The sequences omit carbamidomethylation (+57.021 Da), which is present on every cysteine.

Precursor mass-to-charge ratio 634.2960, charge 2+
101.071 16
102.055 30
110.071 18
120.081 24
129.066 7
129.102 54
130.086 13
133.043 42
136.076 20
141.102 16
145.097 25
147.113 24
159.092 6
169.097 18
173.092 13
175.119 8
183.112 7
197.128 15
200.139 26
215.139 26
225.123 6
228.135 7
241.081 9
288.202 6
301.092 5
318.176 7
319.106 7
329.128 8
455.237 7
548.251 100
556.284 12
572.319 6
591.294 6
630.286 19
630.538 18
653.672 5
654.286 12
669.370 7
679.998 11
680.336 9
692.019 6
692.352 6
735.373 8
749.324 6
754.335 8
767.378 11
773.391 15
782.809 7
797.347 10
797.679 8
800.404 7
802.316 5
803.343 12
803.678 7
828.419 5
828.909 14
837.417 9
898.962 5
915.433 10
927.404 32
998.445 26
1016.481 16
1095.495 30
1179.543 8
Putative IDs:
  TAPACLCEAFK 99%
Modifications: only the fixed ones; Molecular formula: C54H86N14O17S2; Intensity explained: 47%; Backbone bonds with an ion: 6 of 10; Order not shown by the fragments: T1-A2, C7-F10
Annotated peaks: 147.113 y1 +K | 654.286 y5 | 767.378 y6 +L | 927.404 y7 +C | 998.445 y8 +A | 1095.495 y9 +P | 548.251 y9++ | 173.092 b2 +TA | 129.102 y1-H2O | 130.086 y1-NH3 | 145.097 a2 | 329.128 internal PAC | 102.055 E immonium | 120.081 F immonium | 133.043 C(cam) immonium
Likely also present: ELCGTCYTDMITHGNK/3 at m/z 633.94, with 318.176 y3 | 455.237 y4 | 556.284 y5 | 669.370 y6 | 800.404 y7 | 915.433 y8 | 1016.481 y9 | 1179.543 y10

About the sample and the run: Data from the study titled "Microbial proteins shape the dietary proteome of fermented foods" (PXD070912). Experimental condition: material: tempeh; extract: SDS lysate, S-Trap tryptic peptides. Digestion protease: trypsin. Instrument: Orbitrap Exploris 480, HCD.